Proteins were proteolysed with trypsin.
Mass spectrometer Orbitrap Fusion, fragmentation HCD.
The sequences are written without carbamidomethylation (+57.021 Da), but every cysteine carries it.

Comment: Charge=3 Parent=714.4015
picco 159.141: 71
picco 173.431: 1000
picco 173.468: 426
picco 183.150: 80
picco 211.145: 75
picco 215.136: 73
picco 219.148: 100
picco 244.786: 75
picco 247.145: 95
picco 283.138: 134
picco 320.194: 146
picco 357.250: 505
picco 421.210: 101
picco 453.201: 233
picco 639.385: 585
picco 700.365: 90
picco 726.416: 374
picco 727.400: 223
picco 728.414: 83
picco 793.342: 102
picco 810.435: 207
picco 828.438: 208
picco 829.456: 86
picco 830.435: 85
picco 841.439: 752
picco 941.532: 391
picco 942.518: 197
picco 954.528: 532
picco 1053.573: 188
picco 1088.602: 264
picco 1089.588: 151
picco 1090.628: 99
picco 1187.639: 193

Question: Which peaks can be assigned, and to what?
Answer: y3 +PIK = 357.250, y7 = 639.385, y7^2 = 320.194, y8 +S = 726.416, y9 +D = 841.439, y10 +L = 954.528, b7 = 727.400, b8 +T = 828.438, b9 +L = 941.532, b10 +F = 1088.602, b8-H2O = 810.435, internal-PI-CO = 183.150, internal-PI = 211.145, internal-FV-CO = 219.148, internal-FV = 247.145, internal-PGGA = 283.138

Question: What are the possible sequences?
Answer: LKLEDGATLFVLDSPGGAPIK (confidence 0.99)

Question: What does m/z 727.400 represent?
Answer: The peak at m/z 727.400 is the ion b7, which here means the first 7 residues (LKLEDGA), charge 1+.

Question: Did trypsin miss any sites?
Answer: 1, located after K2.